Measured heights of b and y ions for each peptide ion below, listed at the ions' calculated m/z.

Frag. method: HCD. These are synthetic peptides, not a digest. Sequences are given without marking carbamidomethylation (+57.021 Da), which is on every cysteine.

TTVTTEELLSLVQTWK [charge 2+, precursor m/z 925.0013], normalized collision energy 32
147.1128 14 y1
203.1026 38 b2
302.1711 12 b3
333.1921 28 y2
403.2187 16 b4
434.2398 40 y3
504.2664 2 b5
562.2984 49 y4
633.3090 5 b6
661.3668 46 y5
762.3516 9 b7
774.4509 29 y6
861.4828 100 y7
875.4357 6 b8
974.5670 69 y8
988.5197 2 b9
1075.5518 2 b10
1087.6510 38 y9
1216.6936 39 y10
1345.7362 27 y11
1446.7838 28 y12
1547.8315 31 y13
1646.9000 4 y14

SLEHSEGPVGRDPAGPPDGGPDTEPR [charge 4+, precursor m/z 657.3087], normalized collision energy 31
201.1234 2 b2
272.1717 25 y2
357.6745 26 y6(2+)
386.1852 3 y7(2+)
401.2143 3 y3
419.1905 2 b8(2+)
467.2249 5 b4
497.2354 2 b10(2+)
502.2620 18 y4
520.7358 3 y10(2+)
554.2569 7 b5
569.2622 14 y11(2+)
617.2889 13 y5
632.7994 26 b12(2+)
681.3259 5 b13(2+)
681.8179 4 y14(2+)
683.2995 4 b6
714.3417 17 y6
716.8444 13 b14(2+)
740.3210 5 b7
745.3552 100 b15(2+)
771.3632 5 y7
793.8815 4 b16(2+)
828.3846 19 y8
845.8926 2 y17(2+)
899.9214 5 b18(2+)
928.4321 3 b19(2+)
936.4421 5 b9
943.4116 11 y9
956.9428 7 b20(2+)
1040.4644 31 y10
1489.7030 1 b15

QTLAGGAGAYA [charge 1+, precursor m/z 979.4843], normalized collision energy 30
230.1135 100 b2
253.1183 76 y2
343.1976 80 b3
414.2347 39 b4
471.2562 33 b5
528.2776 39 b6
566.2569 41 y7
599.3148 39 b7
637.2940 25 y8
656.3362 47 b8
727.3734 61 b9
890.4366 22 b10

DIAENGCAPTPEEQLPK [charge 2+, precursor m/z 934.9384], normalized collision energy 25
229.1183 13 b2
244.1656 40 y2
300.1554 13 b3
357.2496 7 y3
429.1980 9 b4
485.3082 5 y4
543.2409 5 b5
600.2624 11 b6
614.3508 7 y5
720.8430 3 y13(2+)
760.2930 9 b7
785.3643 5 y14(2+)
820.8829 9 y15(2+)
831.3301 14 b8
840.4462 39 y7
941.4938 4 y8
1029.4305 4 b10
1038.5466 100 y9
1109.5837 36 y10
1255.5260 2 b12
1269.6144 11 y11
1326.6359 21 y12
1440.6787 15 y13
1569.7213 3 y14
1625.7112 7 b15
1640.7584 2 y15

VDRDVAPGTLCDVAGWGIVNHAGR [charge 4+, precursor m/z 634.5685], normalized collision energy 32
175.1190 4 y1
215.1026 6 b2
220.6219 2 y4(2+)
232.1404 9 y2
277.6433 3 y5(2+)
303.1775 13 y3
327.1775 6 y6(2+)
377.1981 2 b7(2+)
383.7196 4 y7(2+)
405.7089 2 b8(2+)
412.2303 16 y8(2+)
440.2365 15 y4
456.2327 13 b9(2+)
486.2307 10 b4
504.5772 4 y14(3+)
505.2700 16 y9(2+)
512.7747 3 b10(2+)
533.7807 35 y10(2+)
554.2794 32 y5
569.2993 48 y11(2+)
585.2991 16 b5
618.8334 16 y12(2+)
627.3126 8 y18(3+)
650.3035 2 b12(2+)
653.3478 46 y6
656.3362 100 b6
676.3469 20 y13(2+)
699.8377 1 b13(2+)
753.3890 1 b7
756.3622 30 y14(2+)
766.4318 10 y7
810.4105 14 b8
812.9043 5 y15(2+)
823.4533 50 y8
863.4281 1 y16(2+)
891.9388 2 y17(2+)
911.4581 26 b9
940.4652 3 y18(2+)
1009.5327 8 y9
1024.5422 12 b10
1066.5541 20 y10
1137.5912 13 y11
1236.6597 2 y12
1299.5997 2 b12

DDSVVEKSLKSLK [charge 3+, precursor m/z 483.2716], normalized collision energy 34
147.1128 27 y1
231.0612 67 b2
260.1969 7 y2
318.0932 23 b3
338.2236 4 y6(2+)
347.2289 19 y3
402.2711 20 y7(2+)
417.1616 3 b4
466.7924 23 y8(2+)
475.3239 12 y4
516.3266 100 y9(2+)
565.8608 33 y10(2+)
588.4079 7 y5
609.3768 73 y11(2+)
651.3510 1 b12(2+)
666.8903 15 y12(2+)
675.4399 28 y6
803.5349 18 y7
932.5775 15 y8
1031.6459 8 y9

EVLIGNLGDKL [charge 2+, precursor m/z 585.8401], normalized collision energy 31
132.1019 2 y1
229.1183 40 b2
260.1969 9 y2
342.2024 17 b3
375.2238 4 y3
415.2425 3 y8(2+)
432.2453 14 y4
471.7846 1 y9(2+)
545.3293 10 y5
659.3723 8 y6
716.3937 100 y7
829.4778 49 y8
942.5618 43 y9

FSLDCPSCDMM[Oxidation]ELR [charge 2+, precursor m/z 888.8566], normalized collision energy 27
175.1190 7 y1
235.1077 12 b2
288.2030 5 y2
417.2456 5 y3
463.2187 20 b4
564.2810 5 y4
577.7356 23 y9(2+)
623.2494 11 b5
657.7509 31 y10(2+)
695.3215 6 y5
715.2643 2 y11(2+)
771.8064 7 y12(2+)
810.3484 6 y6
815.3224 2 y13(2+)
970.3791 6 y7
1057.4111 11 y8
1154.4639 100 y9
1314.4945 17 y10
1429.5215 18 y11
1542.6056 2 y12

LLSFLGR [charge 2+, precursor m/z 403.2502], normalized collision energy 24
175.1190 1 y1
227.1754 16 b2
232.1404 3 y2
314.2074 2 b3
345.2245 5 y3
492.2929 8 y4
579.3250 100 y5
692.4090 12 y6